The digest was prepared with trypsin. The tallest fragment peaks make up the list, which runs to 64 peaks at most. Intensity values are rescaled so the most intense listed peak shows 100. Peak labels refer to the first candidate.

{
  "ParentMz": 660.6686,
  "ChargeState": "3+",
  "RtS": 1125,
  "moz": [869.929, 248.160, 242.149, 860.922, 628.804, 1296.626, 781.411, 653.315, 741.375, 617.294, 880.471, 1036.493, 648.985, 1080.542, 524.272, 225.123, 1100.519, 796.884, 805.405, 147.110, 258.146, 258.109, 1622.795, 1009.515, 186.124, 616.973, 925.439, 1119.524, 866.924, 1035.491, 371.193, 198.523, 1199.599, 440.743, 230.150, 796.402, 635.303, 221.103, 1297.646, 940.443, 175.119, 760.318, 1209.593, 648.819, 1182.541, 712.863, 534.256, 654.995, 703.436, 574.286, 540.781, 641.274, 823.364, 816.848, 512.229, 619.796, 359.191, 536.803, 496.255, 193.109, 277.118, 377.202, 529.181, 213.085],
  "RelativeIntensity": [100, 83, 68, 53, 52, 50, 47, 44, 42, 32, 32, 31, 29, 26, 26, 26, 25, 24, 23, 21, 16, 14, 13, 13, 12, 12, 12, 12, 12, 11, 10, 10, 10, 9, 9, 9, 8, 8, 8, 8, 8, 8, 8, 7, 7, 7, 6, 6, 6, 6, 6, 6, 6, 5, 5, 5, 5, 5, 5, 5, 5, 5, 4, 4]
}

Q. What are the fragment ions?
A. 186.12 [int(GK)], 225.12 [b(2)-NH3], 230.15 [y(2)-H2O], 242.15 [b(2)], 248.16 [y(2)], 258.11 [int(QE)], 258.15 [int(KE)], 277.12 [int(EF)], 359.19 [y(3)-H2O], 371.19 [b(3)], 377.20 [y(3)], 440.74 [y(7)^2], 496.26 [y(8)-H2O^2], 524.27 [y(4)], 534.26 [int(KEFE)], 540.78 [y(9)^2], 635.30 [y(5)-H2O], 648.82 [y(11)^2], 653.32 [y(5)], 655.00 [precursor-NH3^3], 712.86 [y(12)^2], 741.38 [y(13)^2], 781.41 [y(6)], 796.40 [y(14)-H2O^2], 796.88 [y(14)-NH3^2], 805.41 [y(14)^2], 860.92 [y(15)-H2O^2], 866.92 [b(15)^2], 869.93 [y(15)^2], 880.47 [y(7)], 925.44 [y(16)-NH3^2], 1009.52 [y(8)], 1080.54 [y(9)], 1100.52 [b(10)], 1182.54 [b(11)-NH3], 1199.60 [b(11)], 1209.59 [y(10)], 1296.63 [y(11)]

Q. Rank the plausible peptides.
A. LQEQGKSEAEVKEFETK (very strong, 99%)

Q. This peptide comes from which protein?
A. Translationally-controlled tumor protein homolog (SMACR_08885, A0A8S9A393), residues 99 to 115.

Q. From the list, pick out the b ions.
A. b2, b3, b10, b11 and b15.